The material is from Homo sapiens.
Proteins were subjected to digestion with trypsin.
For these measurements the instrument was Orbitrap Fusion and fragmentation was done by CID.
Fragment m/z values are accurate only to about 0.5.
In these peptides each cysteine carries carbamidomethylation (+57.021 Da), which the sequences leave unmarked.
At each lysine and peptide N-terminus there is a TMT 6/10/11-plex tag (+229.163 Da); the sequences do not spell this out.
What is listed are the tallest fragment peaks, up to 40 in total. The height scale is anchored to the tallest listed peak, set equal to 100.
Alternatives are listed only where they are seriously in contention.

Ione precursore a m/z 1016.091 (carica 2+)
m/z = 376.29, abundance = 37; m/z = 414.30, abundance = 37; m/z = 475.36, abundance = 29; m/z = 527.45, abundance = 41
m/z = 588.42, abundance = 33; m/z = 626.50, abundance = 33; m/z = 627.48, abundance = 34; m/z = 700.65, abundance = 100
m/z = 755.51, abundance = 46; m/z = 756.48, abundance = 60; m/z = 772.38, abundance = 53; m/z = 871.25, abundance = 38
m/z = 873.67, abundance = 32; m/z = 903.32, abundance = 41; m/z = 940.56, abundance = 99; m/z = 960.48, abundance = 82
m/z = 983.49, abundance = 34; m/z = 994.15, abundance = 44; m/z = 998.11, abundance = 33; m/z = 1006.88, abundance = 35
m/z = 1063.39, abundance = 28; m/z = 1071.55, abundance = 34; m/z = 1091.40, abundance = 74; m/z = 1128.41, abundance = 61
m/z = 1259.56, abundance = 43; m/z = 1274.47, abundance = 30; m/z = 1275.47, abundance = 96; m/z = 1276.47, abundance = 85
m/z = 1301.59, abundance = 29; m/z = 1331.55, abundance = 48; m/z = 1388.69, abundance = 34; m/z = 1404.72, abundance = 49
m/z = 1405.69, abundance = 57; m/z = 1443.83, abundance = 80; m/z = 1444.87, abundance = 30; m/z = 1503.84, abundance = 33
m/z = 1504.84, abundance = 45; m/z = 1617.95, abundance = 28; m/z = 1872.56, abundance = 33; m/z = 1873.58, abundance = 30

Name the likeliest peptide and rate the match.
- GATALEMGMPLLLQK, firm

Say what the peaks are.
376.29 -> y1; 940.56 -> y6; 1071.55 -> y7; 1128.41 -> y8; 1259.56 -> y9; 1388.69 -> y10; 772.38 -> b6; 903.32 -> b7; 960.48 -> b8; 1091.40 -> b9; 1301.59 -> b11; 1063.39 -> a9; 1006.88 -> parent-H2O²⁺

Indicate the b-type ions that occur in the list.
b6, b7, b8, b9 and b11.

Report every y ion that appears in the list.
y1, y6, y7, y8, y9 and y10.